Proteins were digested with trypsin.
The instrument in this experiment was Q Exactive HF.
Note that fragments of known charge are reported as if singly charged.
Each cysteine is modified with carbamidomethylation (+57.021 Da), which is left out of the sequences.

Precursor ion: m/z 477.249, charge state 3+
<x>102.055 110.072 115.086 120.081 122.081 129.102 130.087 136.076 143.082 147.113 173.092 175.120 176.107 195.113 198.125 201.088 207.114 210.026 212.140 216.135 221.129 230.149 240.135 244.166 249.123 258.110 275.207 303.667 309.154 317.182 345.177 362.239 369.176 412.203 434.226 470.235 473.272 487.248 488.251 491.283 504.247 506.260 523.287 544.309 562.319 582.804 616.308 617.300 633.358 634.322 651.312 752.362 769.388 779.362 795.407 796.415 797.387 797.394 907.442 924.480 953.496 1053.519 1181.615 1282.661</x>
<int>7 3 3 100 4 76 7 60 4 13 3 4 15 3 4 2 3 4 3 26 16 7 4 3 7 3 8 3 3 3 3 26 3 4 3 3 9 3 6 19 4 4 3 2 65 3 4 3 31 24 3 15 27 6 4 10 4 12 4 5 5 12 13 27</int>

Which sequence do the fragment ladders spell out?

Precursor m/z 477.249, charge 3+, neutral mass 1428.725 Da.

The y series is read from the C-terminus and starts from water plus a proton (19.018):
y1 147.113: +128.095 = K
y2 275.207: +128.094 = K
y3 362.239: +87.032 = S
y4 491.283: +129.044 = E
y5 562.319: +71.036 = A
y6 633.358: +71.039 = A
y7 796.415: +163.057 = Y
y8 924.480: +128.065 = Q
y9 1053.519: +129.039 = E
y10 1181.615: +128.096 = K
y11 1282.661: +101.046 = T
How far from the last y ion to MH+? 147.07 = F

Beginning at a proton (1.007), read the b ions from the N-terminus:
b2 249.123: +248.116 = tentatively F + T, order unknown
b4 506.260: +257.137 = tentatively E + K, or R + T, order unknown
b5 634.322: +128.062 = Q
b6 797.387: +163.065 = Y

FTKEQYAAESKK, calculated mass 1428.725 Da, is the peptide that was matched.

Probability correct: 0.99
Peak assignments:
102.055: imm. E
115.086: int AA-CO
120.081: imm. F
129.102: y1-H2O+
130.087: y1-NH3+
136.076: imm. Y
143.082: int AA
147.113: y1+
173.092: int AE-CO
198.125: int SK-H2O
201.088: int AE
212.140: int TK-H2O
216.135: int SK
221.129: a2+
230.149: int TK
249.123: b2+
258.110: int EQ
275.207: y2+
309.154: b5-NH3++
317.182: y6++
345.177: int ESK
362.239: y3+
470.235: b8++
473.272: y4-H2O+
487.248: int TKEQ
488.251: b4-H2O+
491.283: y4+
506.260: b4+
544.309: y5-H2O+
562.319: y5+
582.804: y10-NH3++
616.308: b5-H2O+
633.358: y6+
634.322: b5+
769.388: a6+
796.415: y7+
797.387: b6+
907.442: y8-NH3+
924.480: y8+
1053.519: y9+
1181.615: y10+
1282.661: y11+